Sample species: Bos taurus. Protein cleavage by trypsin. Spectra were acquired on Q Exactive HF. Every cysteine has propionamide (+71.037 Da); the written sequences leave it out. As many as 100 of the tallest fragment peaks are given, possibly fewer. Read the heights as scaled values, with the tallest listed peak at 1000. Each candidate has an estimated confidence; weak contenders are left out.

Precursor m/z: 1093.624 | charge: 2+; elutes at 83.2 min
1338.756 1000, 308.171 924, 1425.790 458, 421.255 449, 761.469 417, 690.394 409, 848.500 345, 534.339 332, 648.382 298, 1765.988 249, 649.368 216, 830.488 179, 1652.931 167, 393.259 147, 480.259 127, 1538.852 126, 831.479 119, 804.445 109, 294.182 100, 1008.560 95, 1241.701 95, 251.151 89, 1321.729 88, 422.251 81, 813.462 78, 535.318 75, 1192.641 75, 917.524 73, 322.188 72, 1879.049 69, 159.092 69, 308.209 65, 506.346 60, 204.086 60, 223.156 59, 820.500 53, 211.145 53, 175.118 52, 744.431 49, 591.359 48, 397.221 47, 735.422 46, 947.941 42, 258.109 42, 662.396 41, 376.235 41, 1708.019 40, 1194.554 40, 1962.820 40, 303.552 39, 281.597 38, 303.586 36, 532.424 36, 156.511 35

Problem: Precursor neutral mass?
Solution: 2185.233 Da = 2 × (m/z − 1.00728).

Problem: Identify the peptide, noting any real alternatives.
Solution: VAHILNLSPPLNLNPLWFK (very strong)

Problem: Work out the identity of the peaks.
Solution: 159.092 is imm W; 211.145 is int(PL); 223.156 is int(HI-CO); 251.151 is int(HI); 294.182 is y2; 308.171 is b3; 322.188 is int(AHI); 393.259 is a4; 397.221 is int(PLW); 421.255 is b4; 480.259 is y3; 506.346 is a5; 534.339 is b5; 648.382 is b6; 649.368 is int(PPLNLN); 690.394 is y5; 744.431 is b7-NH3; 761.469 is b7; 804.445 is y6; 820.500 is a8; 830.488 is b8-H2O; 831.479 is b8-NH3; 848.500 is b8; 917.524 is y7; 1008.560 is y17^2+; 1241.701 is y10; 1321.729 is y11-NH3; 1338.756 is y11; 1425.790 is y12; 1538.852 is y13; 1652.931 is y14; 1765.988 is y15

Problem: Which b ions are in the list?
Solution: b3, b4, b5, b6, b7 and b8.